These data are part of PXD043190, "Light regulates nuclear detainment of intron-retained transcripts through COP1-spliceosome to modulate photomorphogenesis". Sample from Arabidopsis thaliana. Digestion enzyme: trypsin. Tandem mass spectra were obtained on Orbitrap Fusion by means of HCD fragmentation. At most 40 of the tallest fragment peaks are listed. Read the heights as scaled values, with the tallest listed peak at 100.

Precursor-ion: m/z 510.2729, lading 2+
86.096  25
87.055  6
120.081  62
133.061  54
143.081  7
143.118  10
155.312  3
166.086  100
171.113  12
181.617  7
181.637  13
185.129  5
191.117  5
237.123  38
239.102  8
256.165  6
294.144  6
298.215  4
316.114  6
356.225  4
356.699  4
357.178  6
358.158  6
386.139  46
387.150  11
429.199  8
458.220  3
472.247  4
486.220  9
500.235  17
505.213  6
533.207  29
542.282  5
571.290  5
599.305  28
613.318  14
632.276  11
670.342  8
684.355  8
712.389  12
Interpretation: VAADEILAAF
Confidence in the match: 0.99
Modifications: none
Elemental formula: C47H74N10O15
Calculated monoisotopic mass: 1018.5335 Da
Error: -2.2 ppm
Intensity explained: 56%
Cleavages seen: 7 of 9
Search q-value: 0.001
Termini: one end was not made by the enzyme
Residues whose order the peaks leave open: V1-A2, A3-D4
Peak identities: 86.096 (imm. L/I), 120.081 (imm. F), 143.081 (int. AA), 143.118 (a(2)), 166.086 (y(1)), 171.113 (b(2)), 185.129 (int. LA), 237.123 (y(2)), 256.165 (int. LAA), 298.215 (int. ILA), 316.114 (int. ADE), 357.178 (b(4)), 387.150 (int. AADE), 429.199 (int. ADEI), 486.220 (b(5)), 599.305 (b(6)), 712.389 (b(7))